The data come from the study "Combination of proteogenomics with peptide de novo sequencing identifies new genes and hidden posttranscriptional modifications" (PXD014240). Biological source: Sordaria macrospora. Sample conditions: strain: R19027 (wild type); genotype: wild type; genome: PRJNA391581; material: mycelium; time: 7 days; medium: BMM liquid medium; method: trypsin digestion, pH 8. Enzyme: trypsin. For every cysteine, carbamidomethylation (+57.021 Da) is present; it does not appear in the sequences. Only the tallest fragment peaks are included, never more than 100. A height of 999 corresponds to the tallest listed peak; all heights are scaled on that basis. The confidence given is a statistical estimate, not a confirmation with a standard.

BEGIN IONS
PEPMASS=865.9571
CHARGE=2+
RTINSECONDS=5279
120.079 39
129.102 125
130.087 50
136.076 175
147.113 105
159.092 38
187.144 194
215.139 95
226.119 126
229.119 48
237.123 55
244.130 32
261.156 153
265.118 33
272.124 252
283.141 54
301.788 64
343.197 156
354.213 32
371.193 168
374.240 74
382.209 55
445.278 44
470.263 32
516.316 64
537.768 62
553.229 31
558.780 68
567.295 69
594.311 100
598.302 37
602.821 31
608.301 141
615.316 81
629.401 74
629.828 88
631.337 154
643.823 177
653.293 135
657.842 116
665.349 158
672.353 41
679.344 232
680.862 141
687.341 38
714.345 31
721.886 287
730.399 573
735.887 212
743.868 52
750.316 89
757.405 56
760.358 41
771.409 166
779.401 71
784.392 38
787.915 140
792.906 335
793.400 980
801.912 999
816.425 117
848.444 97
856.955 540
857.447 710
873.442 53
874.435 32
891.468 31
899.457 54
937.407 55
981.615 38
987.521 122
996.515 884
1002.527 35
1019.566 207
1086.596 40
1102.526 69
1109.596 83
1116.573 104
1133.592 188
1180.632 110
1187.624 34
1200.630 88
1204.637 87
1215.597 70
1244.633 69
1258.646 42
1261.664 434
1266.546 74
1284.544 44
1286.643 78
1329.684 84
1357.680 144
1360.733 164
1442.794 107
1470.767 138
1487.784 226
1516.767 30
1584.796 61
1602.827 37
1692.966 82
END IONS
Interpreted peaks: none made
Possible sequences: not identified
Observed mass: 1729.900 Da